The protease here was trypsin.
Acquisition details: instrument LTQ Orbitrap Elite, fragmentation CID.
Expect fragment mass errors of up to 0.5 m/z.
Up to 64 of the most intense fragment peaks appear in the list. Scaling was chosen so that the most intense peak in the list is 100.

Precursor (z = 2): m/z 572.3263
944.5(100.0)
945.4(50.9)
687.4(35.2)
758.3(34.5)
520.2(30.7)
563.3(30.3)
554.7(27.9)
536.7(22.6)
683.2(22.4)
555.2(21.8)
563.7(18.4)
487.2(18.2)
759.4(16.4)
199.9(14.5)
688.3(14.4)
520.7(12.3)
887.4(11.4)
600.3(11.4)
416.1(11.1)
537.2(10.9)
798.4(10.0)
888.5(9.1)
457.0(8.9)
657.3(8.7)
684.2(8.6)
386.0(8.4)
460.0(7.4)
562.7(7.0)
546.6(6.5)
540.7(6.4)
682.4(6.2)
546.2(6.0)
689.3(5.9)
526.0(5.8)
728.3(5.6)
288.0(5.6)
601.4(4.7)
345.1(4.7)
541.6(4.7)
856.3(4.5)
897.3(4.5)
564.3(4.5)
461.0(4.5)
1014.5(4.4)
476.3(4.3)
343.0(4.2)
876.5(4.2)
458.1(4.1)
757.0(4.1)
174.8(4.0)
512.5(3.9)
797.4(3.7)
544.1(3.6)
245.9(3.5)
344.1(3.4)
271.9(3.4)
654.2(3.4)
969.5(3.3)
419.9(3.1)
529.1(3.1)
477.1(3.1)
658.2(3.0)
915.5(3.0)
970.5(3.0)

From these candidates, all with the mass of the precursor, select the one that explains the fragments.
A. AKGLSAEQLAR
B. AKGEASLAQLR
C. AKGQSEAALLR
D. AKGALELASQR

Option B.

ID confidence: 99%
Assignments: 288.0 = y2+; 416.1 = y3+; 487.2 = y4+; 600.3 = y5+; 687.4 = y6+; 758.3 = y7+; 887.4 = y8+; 944.5 = y9+; 536.7 = y10++; 386.0 = b4+; 457.0 = b5+; 544.1 = b6+; 657.3 = b7+; 728.3 = b8+; 856.3 = b9+; 969.5 = b10+; 563.3 = prec-H2O++; 601.4 = y5+ isotope; 658.2 = b7+ isotope; 688.3 = y6+ isotope; 759.4 = y7+ isotope; 945.4 = y9+ isotope